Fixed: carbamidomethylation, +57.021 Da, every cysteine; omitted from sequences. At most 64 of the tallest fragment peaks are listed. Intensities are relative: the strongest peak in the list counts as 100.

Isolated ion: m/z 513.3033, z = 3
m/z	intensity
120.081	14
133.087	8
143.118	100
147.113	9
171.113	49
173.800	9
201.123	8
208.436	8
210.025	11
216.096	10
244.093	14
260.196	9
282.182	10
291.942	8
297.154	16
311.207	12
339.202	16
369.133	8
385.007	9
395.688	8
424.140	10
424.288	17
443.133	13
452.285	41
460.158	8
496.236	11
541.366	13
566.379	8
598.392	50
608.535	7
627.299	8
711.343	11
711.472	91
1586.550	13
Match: AVENVNTVIGPALIK
Estimated probability: 99%
Modifications: none | Precursor mass error: +0.3 ppm | Cleavages seen: 7 of 14 | Protein: Enolase (BJF96_g7533, A0A2J8FR21) | Organism: Verticillium dahliae | Order not shown by the fragments: A1-V2, E3-N6, T7-V8, P11-L13
Peaks accounted for: y(1) at 147.11; y(2) at 260.20; y(5) at 541.37; y(6) at 598.39; y(7) at 711.47; b(2) at 171.11; b(6) at 627.30; b(5)-NH3 at 496.24; b(7)-NH3 at 711.34; a(2) at 143.12; internal TV at 201.12; internal NT at 216.10; internal EN at 244.09; internal PAL at 282.18; internal IGPA at 339.20

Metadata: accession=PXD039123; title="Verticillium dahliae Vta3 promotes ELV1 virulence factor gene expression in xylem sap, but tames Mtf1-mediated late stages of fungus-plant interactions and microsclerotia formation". The sample originates from Verticillium dahliae JR2. Experimental condition: strain: JR2; material: mycelium; medium: potato dextrose medium; time: 5 days growth; extract: GFP-Trap pull-down eluate. enzyme=trypsin. Spectrometer: Q Exactive HF. These are deconvoluted peaks, so an ion of higher charge, the precursor included, can appear at its 1+ m/z.